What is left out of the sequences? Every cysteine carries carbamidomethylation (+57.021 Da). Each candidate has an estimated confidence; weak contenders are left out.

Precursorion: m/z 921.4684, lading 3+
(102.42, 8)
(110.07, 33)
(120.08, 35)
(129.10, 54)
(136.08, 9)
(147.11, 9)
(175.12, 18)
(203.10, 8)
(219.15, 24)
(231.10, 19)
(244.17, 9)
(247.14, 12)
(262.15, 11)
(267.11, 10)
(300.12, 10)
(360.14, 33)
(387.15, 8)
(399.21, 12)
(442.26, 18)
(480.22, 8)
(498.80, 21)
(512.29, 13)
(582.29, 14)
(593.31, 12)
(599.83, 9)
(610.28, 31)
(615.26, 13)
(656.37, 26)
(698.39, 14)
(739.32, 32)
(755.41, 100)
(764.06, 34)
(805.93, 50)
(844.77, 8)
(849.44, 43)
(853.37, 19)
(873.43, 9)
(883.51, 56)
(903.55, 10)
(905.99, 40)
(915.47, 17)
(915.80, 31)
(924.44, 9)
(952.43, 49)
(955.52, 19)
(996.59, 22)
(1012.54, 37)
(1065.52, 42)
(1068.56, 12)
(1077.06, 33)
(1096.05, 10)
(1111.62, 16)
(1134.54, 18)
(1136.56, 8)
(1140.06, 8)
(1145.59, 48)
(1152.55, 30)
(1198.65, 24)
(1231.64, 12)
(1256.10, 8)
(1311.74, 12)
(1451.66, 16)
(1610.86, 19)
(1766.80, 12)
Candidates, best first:
#1 TEEIHENVISPSDLSDIKGSVLHSR: 99%
Elemental formula: C117H192N34O43
Theoretical neutral mass: 2761.3883 Da
Mass error: -1.8 ppm
Bonds covered: 20 of 24
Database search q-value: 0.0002
From protein: Alpha-2-macroglobulin receptor-associated protein (LRPAP1, P30533)
Position in protein: 196-220
Species: Homo sapiens
Observed mass: 2761.383 Da
Residues whose order the peaks leave open: T1-E2, P11-D13, S20-V21
Explained peaks:
* 110.07 = Imm-H
* 175.12 = y1
* 203.10 = a2
* 231.10 = b2
* 262.15 = y2
* 267.11 = int(HE)
* 300.12 = int(PSD)
* 360.14 = b3
* 387.15 = int(SPSD)
* 399.21 = y3
* 442.26 = y8^2
* 480.22 = int(HENV)
* 498.80 = y9^2
* 512.29 = y4
* 582.29 = a5
* 599.83 = y11^2
* 610.28 = b5
* 615.26 = int(PSDLSD)
* 656.37 = y12^2
* 698.39 = y6
* 739.32 = b6
* 755.41 = y7
* 805.93 = y15^2
* 844.77 = y23^3
* 849.44 = y16^2
* 853.37 = b7
* 883.51 = y8
* 905.99 = y17^2
* 915.47 = parent-H2O^3
* 915.80 = parent-NH3^3
* 924.44 = a8
* 952.43 = b8
* 955.52 = y18^2
* 996.59 = y9
* 1012.54 = y19^2
* 1065.52 = b9
* 1077.06 = y20^2
* 1111.62 = y10
* 1134.54 = b10-H2O
* 1145.59 = y21^2
* 1152.55 = b10
* 1198.65 = y11
* 1311.74 = y12
* 1451.66 = b13
* 1610.86 = y15
* 1766.80 = b16

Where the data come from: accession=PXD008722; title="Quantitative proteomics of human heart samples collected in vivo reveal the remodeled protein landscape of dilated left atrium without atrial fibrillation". This one is from Homo sapiens. Sample details: material: right atrium biopsy; clinical group: mitral valve regurgitation; fraction: 1. The peptides come from proteins digested with trypsin. The spectra come from Q Exactive, and fragmentation was by HCD.